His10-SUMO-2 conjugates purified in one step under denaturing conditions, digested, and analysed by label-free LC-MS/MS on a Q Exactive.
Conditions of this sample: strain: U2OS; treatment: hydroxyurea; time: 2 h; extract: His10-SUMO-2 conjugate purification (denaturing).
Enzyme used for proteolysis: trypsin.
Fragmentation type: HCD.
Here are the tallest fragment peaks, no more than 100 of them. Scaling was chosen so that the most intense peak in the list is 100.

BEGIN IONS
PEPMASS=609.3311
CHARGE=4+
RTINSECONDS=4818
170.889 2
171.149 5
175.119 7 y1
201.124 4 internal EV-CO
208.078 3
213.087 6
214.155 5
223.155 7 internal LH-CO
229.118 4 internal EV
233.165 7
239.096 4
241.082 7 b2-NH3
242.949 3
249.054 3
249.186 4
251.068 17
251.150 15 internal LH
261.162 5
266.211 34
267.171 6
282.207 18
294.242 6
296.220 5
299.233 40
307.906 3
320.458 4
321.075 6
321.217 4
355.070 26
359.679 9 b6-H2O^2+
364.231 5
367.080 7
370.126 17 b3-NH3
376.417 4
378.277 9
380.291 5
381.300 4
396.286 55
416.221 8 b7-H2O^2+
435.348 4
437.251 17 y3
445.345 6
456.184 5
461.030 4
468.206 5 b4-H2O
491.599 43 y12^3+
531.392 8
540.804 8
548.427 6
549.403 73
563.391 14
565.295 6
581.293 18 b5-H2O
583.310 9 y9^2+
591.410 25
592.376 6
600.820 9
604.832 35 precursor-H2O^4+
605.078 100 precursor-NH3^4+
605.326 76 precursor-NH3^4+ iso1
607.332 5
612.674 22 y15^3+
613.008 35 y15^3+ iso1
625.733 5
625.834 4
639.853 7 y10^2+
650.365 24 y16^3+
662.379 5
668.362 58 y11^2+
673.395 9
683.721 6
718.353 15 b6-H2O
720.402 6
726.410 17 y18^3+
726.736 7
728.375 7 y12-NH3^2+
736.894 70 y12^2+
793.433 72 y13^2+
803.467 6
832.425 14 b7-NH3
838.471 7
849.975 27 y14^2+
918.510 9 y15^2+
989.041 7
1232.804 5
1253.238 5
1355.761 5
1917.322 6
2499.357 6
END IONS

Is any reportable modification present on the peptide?
Negative.

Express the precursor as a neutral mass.
2433.295 Da, the result of (m/z minus 1.00728) times 4.

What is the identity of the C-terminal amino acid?
That is arginine (R).

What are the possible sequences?
QEEVLHILHGLGWTLRDYVR
Reliability: very high, 99%
Close rivals: none

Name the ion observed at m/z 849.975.
You are looking at y14^2+ at m/z 849.975, which corresponds to the last 14 residues (ILHGLGWTLRDYVR), charge 2+.

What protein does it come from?
Zinc finger protein basonuclin-2 (BNC2, Q6ZN30), residues 199 to 218.

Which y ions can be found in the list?
y1, y3, y9, y10, y11, y12, y13, y14, y15, y16 and y18.